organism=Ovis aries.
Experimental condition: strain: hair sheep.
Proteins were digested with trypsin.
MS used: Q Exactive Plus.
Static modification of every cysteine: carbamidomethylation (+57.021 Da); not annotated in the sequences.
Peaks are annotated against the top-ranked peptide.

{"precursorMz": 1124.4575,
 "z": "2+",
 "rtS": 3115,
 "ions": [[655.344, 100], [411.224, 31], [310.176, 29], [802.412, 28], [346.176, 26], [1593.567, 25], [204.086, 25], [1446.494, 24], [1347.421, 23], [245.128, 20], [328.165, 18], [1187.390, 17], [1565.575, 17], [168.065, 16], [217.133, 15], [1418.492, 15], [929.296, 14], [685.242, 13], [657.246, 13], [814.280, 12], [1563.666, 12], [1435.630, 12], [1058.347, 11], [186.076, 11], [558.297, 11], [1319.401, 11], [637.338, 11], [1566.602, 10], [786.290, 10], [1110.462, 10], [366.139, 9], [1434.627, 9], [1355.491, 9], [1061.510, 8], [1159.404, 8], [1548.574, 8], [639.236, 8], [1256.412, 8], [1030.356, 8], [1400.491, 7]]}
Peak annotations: 310.176 -> y(2) | 411.224 -> y(3) | 558.297 -> y(4) | 655.344 -> y(5) | 802.412 -> y(6) | 1061.510 -> y(8) | 1434.627 -> y(11) | 1563.666 -> y(12) | 685.242 -> b(6) | 814.280 -> b(7) | 1058.347 -> b(9) | 1187.390 -> b(10) | 1347.421 -> b(11) | 1446.494 -> b(12) | 1593.567 -> b(13) | 637.338 -> y(5)-H2O | 657.246 -> a(6) | 786.290 -> a(7) | 1030.356 -> a(9) | 1159.404 -> a(10) | 1418.492 -> a(12) | 1565.575 -> a(13) | 217.133 -> int(FP-CO) | 245.128 -> int(FP) | 328.165 -> int(PFT-H2O) | 346.176 -> int(PFT) | 1435.630 -> y(11) 13C
Match: S(fo)SEESHEDEECVFPFTYK 30% or SS(fo)EESHEDEECVFPFTYK 30% or SSEES(fo)HEDEECVFPFTYK 25%
These differ only in where the modification sits.
Species: Ovis aries